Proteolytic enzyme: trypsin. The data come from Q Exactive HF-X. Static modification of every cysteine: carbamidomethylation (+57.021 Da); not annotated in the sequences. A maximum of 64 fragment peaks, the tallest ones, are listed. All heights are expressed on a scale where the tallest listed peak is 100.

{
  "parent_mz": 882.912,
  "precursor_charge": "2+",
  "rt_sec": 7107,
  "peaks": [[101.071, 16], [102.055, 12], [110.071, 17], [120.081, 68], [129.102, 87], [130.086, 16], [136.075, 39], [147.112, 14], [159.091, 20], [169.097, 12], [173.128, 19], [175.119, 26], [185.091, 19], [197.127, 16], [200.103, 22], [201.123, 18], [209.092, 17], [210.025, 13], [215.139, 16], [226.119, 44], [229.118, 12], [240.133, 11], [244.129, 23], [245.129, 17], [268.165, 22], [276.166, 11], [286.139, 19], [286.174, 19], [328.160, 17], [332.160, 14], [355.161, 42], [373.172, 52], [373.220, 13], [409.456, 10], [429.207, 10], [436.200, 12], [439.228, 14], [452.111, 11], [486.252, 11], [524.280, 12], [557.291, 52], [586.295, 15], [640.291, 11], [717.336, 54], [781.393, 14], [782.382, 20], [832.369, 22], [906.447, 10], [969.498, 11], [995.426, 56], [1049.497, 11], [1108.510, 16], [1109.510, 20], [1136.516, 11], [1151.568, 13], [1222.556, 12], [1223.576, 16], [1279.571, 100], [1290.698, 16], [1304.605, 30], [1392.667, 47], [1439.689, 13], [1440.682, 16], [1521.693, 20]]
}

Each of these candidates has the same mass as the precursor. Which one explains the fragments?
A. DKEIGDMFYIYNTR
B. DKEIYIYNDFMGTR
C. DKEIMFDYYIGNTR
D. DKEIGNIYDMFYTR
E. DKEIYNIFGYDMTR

(D)
Matching b and y ions: 10 for A, 9 for B, 9 for C, 16 for D and 9 for E.

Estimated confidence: 99%
What each peak is: 175.12 is y1 | 276.17 is y2 | 439.23 is y3 | 586.30 is y4 | 717.34 is y5 | 832.37 is y6 | 995.43 is y7 | 1108.51 is y8 | 1222.56 is y9 | 1279.57 is y10 | 640.29 is y10^2 | 1392.67 is y11 | 1521.69 is y12 | 244.13 is b2 | 373.17 is b3 | 486.25 is b4 | 226.12 is b2-18 | 355.16 is b3-18 | 102.06 is imm E | 120.08 is imm F | 136.08 is imm Y | 1109.51 is y8 isotope